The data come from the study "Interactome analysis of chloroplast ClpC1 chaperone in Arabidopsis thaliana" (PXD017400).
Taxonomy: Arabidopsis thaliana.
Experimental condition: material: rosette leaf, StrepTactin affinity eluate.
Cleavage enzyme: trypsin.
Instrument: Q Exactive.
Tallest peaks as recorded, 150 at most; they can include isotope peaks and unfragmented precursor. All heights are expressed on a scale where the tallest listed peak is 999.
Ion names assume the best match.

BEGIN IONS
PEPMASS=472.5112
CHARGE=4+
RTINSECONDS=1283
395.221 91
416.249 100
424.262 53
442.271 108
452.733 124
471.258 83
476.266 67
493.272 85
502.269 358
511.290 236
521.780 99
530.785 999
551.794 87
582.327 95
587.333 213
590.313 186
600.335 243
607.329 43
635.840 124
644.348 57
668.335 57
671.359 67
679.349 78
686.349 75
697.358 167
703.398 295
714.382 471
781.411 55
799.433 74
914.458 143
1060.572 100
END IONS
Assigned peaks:
y4 476.266
y5 590.313
y6 703.398
y7++ 416.249
y9++ 502.269
y10 1060.572
y10++ 530.785
y11++ 587.333
y12++ 644.348
b4 442.271
b6 600.335
b7 714.382
y9-H2O++ 493.272
y10-H2O++ 521.780
y12-NH3++ 635.840
y13-NH3++ 671.359
b4-H2O 424.262
b5-H2O 511.290
b6-H2O 582.327
b7-NH3 697.358
DKLN internal 471.258
Top hit: KALESANLGGDKLNTIDK
P(correct): 99%
Mass error: +2.5 ppm
Share of listed intensity explained: 84%
Backbone bonds with an ion: 9 of 17
Precursor neutral mass: 1886.016 Da
Order not shown by the fragments: K1-E4, S5-A6, G10-D11, T15-K18